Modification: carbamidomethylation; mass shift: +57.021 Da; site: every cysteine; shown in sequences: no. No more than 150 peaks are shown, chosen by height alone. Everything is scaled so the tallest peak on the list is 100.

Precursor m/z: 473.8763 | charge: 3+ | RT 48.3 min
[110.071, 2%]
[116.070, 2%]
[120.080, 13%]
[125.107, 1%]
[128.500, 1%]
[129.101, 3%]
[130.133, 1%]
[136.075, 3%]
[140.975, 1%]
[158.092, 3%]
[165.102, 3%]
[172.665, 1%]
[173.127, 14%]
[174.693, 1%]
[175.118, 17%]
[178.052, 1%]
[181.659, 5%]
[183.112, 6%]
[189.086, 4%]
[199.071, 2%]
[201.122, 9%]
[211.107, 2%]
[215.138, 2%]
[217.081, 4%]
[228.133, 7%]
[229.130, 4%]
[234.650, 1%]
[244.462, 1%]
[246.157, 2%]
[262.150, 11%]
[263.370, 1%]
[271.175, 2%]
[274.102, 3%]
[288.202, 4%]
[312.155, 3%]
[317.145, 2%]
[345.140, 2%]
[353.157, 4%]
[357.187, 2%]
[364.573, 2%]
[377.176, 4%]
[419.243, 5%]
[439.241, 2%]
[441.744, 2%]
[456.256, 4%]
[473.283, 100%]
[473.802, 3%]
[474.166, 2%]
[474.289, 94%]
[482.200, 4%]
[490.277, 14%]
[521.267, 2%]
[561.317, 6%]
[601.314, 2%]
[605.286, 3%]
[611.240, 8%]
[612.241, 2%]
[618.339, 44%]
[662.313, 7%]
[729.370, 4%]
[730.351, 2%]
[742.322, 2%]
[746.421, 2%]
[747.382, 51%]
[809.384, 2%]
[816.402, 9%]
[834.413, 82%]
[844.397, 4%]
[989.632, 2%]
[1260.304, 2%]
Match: HSGAEEFGDIDSR (confidence 99%)
Mods: none
Elemental formula: C58H86N18O24
Calculated mass: 1418.6062 Da
Precursor error: +0.6 ppm
Explained intensity: 13%
Cleavages seen: 8 of 12
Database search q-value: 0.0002
Precursor neutral mass: 1418.607 Da
Residues whose order the peaks leave open: H1-A4, D9-I10
Assignments: y1 at 175.12 | y2 at 262.15 | y3 at 377.18 | y5 at 605.29 | y6 at 662.31 | y7 at 809.38 | b4 at 353.16 | b5 at 482.20 | b6 at 611.24 | y1-NH3 at 158.09 | imm(H) at 110.07 | imm(F) at 120.08 | b6 iso1 at 612.24
Further peaks fit a co-eluting peptide: ISEGAAMIR (2+), giving b2 at 201.12 | y2 at 288.20 | y3 at 419.24 | y4 at 490.28 | y5 at 561.32 | y6 at 618.34 | y7 at 747.38 | y8 at 834.41

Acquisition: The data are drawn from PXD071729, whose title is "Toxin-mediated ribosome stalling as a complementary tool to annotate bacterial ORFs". The sample derives from Mycobacterium tuberculosis H37Rv. Digestion protease: trypsin. Analysis was carried out on Orbitrap Eclipse.